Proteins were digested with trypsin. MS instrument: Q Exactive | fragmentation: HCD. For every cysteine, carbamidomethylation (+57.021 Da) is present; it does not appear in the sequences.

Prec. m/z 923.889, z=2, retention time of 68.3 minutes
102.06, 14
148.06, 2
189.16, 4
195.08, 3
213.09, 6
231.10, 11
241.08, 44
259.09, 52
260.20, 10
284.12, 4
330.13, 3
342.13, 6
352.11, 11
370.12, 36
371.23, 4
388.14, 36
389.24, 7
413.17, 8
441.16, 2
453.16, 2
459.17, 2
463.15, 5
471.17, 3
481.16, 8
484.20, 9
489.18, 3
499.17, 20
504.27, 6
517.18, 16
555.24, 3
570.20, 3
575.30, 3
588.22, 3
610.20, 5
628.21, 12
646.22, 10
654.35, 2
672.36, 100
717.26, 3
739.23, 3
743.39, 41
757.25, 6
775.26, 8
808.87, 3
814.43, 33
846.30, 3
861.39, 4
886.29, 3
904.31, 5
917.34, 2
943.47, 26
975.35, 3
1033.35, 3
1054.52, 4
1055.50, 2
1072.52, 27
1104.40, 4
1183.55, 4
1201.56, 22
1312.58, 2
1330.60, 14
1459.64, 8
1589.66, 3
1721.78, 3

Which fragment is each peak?
814.43 → y6
943.47 → y7 +E
1072.52 → y8 +E
1201.56 → y9 +E
1330.60 → y10 +E
1459.64 → y11 +E
259.09 → b2 +EE
388.14 → b3 +E
517.18 → b4 +E
646.22 → b5 +E
775.26 → b6 +E
904.31 → b7 +E
1033.35 → b8 +E
1183.55 → y9-H2O
1312.58 → y10-H2O
241.08 → b2-H2O
370.12 → b3-H2O
499.17 → b4-H2O
628.21 → b5-H2O
757.25 → b6-H2O
886.29 → b7-H2O
102.06 → a1
231.10 → a2
484.20 → internal EEQP

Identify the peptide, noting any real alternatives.
  EEEEEEEEEEQPRR, probability 90%

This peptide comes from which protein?
DDB1- and CUL4-associated factor 8 (DCAF8, Q5TAQ9, Homo sapiens), residues 103 to 116.

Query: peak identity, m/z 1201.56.
The m/z 1201.56 peak is y9, meaning the last 9 residues (EEEEEQPRR), charge 1+.

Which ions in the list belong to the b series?
b2, b3, b4, b5, b6, b7 and b8.